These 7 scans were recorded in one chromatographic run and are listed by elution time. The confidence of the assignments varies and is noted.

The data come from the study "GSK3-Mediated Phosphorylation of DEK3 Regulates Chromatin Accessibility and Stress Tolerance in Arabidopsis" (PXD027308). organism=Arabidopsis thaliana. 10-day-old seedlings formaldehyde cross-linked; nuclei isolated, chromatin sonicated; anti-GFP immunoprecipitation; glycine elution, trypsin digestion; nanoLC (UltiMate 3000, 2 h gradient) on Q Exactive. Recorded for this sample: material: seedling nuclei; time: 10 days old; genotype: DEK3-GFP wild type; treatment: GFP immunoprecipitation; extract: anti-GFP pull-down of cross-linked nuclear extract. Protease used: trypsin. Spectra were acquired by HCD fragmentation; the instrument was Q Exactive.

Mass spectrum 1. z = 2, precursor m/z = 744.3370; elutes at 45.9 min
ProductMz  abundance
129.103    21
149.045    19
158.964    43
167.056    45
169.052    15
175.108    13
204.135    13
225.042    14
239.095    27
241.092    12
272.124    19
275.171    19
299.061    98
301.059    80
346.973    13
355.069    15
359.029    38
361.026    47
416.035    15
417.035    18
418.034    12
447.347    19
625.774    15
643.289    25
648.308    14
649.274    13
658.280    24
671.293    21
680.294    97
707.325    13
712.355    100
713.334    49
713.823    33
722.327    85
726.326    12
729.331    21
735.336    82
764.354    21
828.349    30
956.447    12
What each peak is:
204.135,y2
275.171,y3
643.289,y12^2+
671.293,b13^2+
129.103,y1-18
272.124,b3-18
680.294,b6-18
175.108,a2
735.336,precursor-18^2+
Assignment: TTSLEKPSEAMAGK, carrying a calcium ion in place of two protons (+37.947 Da) at an undetermined site
Match confidence: very weak, 25%

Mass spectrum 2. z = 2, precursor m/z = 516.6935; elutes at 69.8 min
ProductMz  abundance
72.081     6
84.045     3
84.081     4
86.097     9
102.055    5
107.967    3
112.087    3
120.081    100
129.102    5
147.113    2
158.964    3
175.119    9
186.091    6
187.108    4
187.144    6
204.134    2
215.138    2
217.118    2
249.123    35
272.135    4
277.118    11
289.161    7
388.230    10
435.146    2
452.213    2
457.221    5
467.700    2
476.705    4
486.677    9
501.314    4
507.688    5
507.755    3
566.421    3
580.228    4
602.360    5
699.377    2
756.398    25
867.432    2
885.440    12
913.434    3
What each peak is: -
Assignment: unassigned

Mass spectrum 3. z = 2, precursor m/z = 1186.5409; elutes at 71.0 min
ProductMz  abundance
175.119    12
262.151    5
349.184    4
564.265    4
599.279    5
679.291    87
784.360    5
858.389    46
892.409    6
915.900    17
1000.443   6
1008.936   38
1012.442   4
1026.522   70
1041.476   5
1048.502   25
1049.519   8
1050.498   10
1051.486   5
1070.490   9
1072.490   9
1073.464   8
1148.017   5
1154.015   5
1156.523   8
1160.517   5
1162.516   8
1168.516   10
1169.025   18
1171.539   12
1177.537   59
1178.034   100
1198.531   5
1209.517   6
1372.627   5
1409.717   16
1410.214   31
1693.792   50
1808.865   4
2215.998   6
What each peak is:
175.119,y1
262.151,y2
349.184,y3
599.279,y5
784.360,y7
1070.490,y10
1693.792,y16
1073.464,y20^2+
564.265,b5
679.291,b6
1156.523,b11-18
1177.537,precursor-18^2+
1178.034,precursor-17^2+
Assignment: LLEGEDAHLSSQQASGQSYSSR with a sodium ion in place of a proton (+21.982 Da); the site is not settled
Match confidence: strong, 90%

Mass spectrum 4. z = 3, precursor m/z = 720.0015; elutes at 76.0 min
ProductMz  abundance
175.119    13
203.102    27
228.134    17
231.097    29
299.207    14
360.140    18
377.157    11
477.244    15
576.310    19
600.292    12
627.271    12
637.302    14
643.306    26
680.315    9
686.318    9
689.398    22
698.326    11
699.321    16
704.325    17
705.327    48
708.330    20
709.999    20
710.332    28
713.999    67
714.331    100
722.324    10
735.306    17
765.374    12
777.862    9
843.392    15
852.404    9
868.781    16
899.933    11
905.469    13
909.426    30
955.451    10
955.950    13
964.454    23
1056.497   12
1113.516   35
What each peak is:
175.119,y1
477.244,y4
576.310,y5
689.398,y6
905.469,y8
722.324,y13^2+
843.392,y15^2+
899.933,y16^2+
600.292,y16^3+
964.454,y17^2+
643.306,y17^3+
686.318,y18^3+
231.097,b2
360.140,b3
627.271,b11^2+
735.306,b13^2+
777.862,y14-17^2+
955.451,y17-18^2+
955.950,y17-17^2+
203.102,a2
713.999,precursor-18^3+
714.331,precursor-17^3+
228.134,LN internal
Assignment: TEELNKEVASNSELVQSSR and a calcium ion in place of two protons (+37.947 Da), position not fixed by the fragments
Match confidence: strong, 90%

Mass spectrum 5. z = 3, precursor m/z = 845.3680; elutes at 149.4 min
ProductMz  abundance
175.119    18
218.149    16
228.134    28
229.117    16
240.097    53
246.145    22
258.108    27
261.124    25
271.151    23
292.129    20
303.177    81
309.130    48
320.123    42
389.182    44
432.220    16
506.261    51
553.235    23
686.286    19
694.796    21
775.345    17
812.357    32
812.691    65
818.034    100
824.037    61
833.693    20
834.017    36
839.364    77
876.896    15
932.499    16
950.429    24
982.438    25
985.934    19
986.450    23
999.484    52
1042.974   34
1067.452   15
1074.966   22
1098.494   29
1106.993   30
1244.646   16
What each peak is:
175.119,y1
303.177,y2
432.220,y3
999.484,y8
982.438,y15^2+
1074.966,y17^2+
258.108,b2
950.429,y15-64^2+
1042.974,y17-64^2+
240.097,b2-18
553.235,b5-18
824.037,precursor-64^3+
839.364,precursor-18^3+
Assignment: EQQNAFYEILNM[Oxidation]PNLNEEQR plus a calcium ion in place of two protons (+37.947 Da), site not determined
Match confidence: weak, 40%

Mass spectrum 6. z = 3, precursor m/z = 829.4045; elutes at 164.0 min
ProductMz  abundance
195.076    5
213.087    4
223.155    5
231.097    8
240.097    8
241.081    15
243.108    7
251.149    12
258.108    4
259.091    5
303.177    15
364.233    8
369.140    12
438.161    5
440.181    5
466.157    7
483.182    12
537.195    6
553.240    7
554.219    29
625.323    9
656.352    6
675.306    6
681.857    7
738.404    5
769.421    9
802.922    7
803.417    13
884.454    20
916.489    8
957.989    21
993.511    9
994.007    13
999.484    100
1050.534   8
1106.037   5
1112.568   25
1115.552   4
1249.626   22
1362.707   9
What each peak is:
303.177,y2
675.306,y5
999.484,y8
1112.568,y9
1249.626,y10
625.323,y10^2+
1362.707,y11
681.857,y11^2+
738.404,y12^2+
802.922,y13^2+
884.454,y14^2+
957.989,y15^2+
993.511,y16^2+
1050.534,y17^2+
258.108,b2
1106.037,y18-18^2+
240.097,b2-18
241.081,b2-17
369.140,b3-18
483.182,b4-18
554.219,b5-18
223.155,LH-28 internal
231.097,EE-28 internal
251.149,LH internal
259.091,EE internal
364.233,ILH internal
440.181,FYE internal
803.417,y13^2+ 13C
994.007,y16^2+ 13C
Assignment: EQQ[Deamidated]NAFYEILHLPNLNEEQR
Match confidence: moderate, 75%
Lower-ranked matches: EQ[Deamidated]QNAFYEILHLPNLNEEQR (very weak, 20%)

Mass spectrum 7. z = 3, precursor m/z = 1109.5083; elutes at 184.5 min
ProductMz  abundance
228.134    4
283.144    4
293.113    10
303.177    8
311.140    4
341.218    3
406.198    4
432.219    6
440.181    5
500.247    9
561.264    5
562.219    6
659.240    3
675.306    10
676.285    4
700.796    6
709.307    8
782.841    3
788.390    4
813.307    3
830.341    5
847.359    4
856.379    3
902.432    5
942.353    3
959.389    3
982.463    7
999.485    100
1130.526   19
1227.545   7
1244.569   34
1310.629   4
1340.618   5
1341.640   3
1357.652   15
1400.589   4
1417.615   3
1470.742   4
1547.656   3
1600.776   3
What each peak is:
303.177,y2
432.219,y3
561.264,y4
675.306,y5
788.390,y6
902.432,y7
999.485,y8
500.247,y8^2+
1130.526,y9
1244.569,y10
1357.652,y11
1470.742,y12
562.219,b5
1417.615,b12
709.307,b12^2+
782.841,b13^2+
982.463,y8-17
1227.545,y10-17
1340.618,y11-17
659.240,b6-17
830.341,b7-17
959.389,b8-17
1400.589,b12-17
700.796,b12-17^2+
1547.656,b13-17
228.134,LN internal
283.144,FY-28 internal
293.113,YE internal
311.140,FY internal
341.218,ILN internal
406.198,YEI internal
440.181,FYE internal
Assignment: ADNNFNK[Carbamyl]EQQNAFYEILNMPNLNEEQR
Match confidence: strong, 90%
PTMs: carbamylation on K7
Calculated mass: 3325.5058 Da
Matched intensity: 92%
Order not shown by the fragments: A1-F5, N6-A12, Y14-E15, Q26-R27